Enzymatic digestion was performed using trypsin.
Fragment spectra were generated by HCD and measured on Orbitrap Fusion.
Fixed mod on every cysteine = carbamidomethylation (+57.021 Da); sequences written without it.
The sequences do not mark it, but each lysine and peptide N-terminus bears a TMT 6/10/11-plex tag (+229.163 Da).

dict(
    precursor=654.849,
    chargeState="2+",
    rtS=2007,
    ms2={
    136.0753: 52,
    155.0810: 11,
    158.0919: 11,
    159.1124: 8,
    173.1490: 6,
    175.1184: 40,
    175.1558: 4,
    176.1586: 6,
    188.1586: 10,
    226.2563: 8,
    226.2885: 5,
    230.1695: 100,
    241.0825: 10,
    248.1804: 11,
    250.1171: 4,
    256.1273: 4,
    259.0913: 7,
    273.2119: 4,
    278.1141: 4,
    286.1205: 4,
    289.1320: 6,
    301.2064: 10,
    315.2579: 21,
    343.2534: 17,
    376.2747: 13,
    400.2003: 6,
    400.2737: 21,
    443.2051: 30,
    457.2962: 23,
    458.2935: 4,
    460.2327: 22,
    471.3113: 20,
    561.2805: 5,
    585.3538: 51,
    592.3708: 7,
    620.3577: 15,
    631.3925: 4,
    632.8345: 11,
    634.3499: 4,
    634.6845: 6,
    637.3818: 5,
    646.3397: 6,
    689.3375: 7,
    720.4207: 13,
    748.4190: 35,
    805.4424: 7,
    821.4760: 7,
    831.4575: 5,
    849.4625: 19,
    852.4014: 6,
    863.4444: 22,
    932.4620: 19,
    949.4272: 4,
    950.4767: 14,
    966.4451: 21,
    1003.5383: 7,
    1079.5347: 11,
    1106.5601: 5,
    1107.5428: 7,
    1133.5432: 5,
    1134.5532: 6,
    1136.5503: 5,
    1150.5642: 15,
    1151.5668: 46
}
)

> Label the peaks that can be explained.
{"136.08": "imm(Y)", "158.09": "y1-NH3", "175.12": "y1", "230.17": "tag ion", "256.13": "int TPG", "286.12": "int PGM", "289.13": "y2-NH3", "315.26": "a1", "343.25": "b1", "443.21": "y4-NH3", "457.30": "b2", "460.23": "y4", "561.28": "y5", "620.36": "b3", "646.34": "p-NH3^2", "689.34": "y6", "720.42": "a4", "748.42": "b4", "831.46": "b5-H2O", "849.46": "b5", "852.40": "y7", "966.45": "y8", "1003.54": "b7"}

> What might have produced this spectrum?
LNYQTPGMR, 99%